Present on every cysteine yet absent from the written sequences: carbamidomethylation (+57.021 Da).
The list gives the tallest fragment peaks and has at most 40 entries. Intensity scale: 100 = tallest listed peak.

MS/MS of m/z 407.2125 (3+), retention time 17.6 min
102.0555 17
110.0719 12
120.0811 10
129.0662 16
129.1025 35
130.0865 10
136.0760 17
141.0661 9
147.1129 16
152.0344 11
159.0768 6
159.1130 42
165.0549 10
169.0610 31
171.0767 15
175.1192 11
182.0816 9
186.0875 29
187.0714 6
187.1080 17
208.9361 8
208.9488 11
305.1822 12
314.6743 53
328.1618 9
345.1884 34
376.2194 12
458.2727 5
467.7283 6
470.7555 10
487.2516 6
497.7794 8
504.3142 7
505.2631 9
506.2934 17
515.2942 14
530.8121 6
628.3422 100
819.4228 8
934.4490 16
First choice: no confident match
Measured neutral mass: 1218.616 Da

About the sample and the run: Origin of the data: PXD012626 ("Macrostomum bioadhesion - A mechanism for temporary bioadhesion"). The biological source of the sample is Macrostomum lignano. Digestion: trypsin. The measurements used Q Exactive as the mass spectrometer and HCD for fragmentation.